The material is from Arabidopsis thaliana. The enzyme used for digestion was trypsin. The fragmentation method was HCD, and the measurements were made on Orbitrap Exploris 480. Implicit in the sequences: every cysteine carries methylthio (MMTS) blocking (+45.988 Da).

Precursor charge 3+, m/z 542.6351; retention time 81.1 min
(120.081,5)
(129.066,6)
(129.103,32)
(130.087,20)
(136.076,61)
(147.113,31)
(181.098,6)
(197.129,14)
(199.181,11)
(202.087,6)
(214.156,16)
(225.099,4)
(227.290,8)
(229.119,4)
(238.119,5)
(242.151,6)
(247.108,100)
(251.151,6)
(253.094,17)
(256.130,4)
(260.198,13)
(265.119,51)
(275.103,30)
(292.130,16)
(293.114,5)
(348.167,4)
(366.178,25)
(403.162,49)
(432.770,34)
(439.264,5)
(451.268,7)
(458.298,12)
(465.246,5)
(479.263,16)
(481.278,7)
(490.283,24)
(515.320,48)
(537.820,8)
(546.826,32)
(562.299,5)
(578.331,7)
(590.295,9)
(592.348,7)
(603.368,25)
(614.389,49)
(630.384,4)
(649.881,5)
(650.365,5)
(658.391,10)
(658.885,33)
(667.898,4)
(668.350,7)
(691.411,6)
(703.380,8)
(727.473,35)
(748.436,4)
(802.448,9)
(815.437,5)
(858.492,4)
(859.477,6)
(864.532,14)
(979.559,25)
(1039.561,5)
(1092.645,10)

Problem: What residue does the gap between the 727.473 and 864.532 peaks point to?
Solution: Gap: 137.059 | Match: histidine (H) | Residue mass: 137.059

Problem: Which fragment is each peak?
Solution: 147.113 is y1 +K | 260.198 is y2 +L | 458.298 is y4 +PT | 515.320 is y5 +G | 614.389 is y6 +V | 727.473 is y7 +L | 864.532 is y8 +H | 432.770 is y8^2+ | 979.559 is y9 +D | 490.283 is y9^2+ | 1092.645 is y10 +I | 546.826 is y10^2+ | 603.368 is y11^2+ +I | 293.114 is b2 +EY | 129.103 is y1-H2O | 130.087 is y1-NH3 | 481.278 is y9-H2O^2+ | 537.820 is y10-H2O^2+ | 658.391 is y12-H2O^2+ | 658.885 is y12-NH3^2+ | 275.103 is b2-H2O | 403.162 is b3-H2O | 265.119 is a2 | 214.156 is internal-QI-CO | 225.099 is internal-DH-CO | 229.119 is internal-ID | 238.119 is internal-GPT-H2O | 242.151 is internal-QI | 251.151 is internal-HL | 253.094 is internal-DH | 256.130 is internal-GPT | 292.130 is internal-YQ | 366.178 is internal-IDH | 465.246 is internal-DHLV | 479.263 is internal-IIDH | 136.076 is Y immonium

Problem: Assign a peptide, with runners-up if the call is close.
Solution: EYQIIDHLVGPTLK
Chance of being right: 0.99

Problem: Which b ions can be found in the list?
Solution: b2.

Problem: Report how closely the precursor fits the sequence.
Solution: The calculated m/z is 542.6348, so the error is +0.6 ppm.

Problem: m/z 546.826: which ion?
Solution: At m/z 546.826: y10^2+, corresponding to the last 10 residues (IDHLVGPTLK), charge 2+.